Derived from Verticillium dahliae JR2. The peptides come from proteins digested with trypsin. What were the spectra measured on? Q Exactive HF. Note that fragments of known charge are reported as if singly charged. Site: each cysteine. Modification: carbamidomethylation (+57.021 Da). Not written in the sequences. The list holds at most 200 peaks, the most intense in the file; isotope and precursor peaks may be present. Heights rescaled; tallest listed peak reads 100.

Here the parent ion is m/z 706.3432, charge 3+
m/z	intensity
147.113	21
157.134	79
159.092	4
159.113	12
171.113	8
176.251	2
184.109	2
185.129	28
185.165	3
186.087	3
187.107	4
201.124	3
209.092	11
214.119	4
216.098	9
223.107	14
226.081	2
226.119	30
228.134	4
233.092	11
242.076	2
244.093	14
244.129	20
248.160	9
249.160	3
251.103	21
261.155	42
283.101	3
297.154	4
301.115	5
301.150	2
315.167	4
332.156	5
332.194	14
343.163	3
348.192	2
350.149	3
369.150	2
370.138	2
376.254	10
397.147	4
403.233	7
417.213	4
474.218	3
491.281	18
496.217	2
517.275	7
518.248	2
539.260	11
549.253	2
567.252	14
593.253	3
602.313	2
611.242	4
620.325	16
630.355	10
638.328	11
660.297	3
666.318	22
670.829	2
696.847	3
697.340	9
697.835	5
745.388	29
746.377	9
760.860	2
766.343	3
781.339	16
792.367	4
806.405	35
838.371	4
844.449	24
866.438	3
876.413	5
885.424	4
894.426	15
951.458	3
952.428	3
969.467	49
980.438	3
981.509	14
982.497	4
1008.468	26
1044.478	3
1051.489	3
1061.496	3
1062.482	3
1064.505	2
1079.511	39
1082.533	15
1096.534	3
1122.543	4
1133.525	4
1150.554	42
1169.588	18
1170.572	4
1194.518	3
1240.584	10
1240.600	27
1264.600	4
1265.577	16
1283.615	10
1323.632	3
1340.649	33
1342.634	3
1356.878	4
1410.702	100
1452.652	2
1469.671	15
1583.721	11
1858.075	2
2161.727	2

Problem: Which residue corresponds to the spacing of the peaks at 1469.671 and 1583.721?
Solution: Taking the difference yields 114.050, in agreement with asparagine (N), residue mass 114.043.

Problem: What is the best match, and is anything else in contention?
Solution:
#1 AIYSVNEGNSLYWEDKTK | 99%

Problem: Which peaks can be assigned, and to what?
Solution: 147.113 (y1), 157.134 (a2), 159.092 (W immonium), 185.129 (b2), 248.160 (y2), 283.101 (int NEG-H2O), 297.154 (int NSL-H2O), 301.115 (int NEG), 301.150 (int SVN), 315.167 (int NSL), 343.163 (int VNE), 348.192 (b3), 376.254 (y3), 417.213 (b4-H2O), 474.218 (int EDKT), 491.281 (y4), 602.313 (y5-H2O), 620.325 (y5), 670.829 (y11^2), 792.367 (y13^2), 806.405 (y6), 876.413 (y15-H2O^2), 885.424 (y15^2), 951.458 (y7-H2O), 952.428 (y7-NH3), 969.467 (y7), 1169.588 (y9), 1283.615 (y10), 1323.632 (y11-NH3), 1340.649 (y11), 1452.652 (y12-NH3), 1469.671 (y12), 1583.721 (y13)

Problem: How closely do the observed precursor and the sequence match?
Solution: Calculation gives m/z 706.3444, hence an error of -1.7 ppm.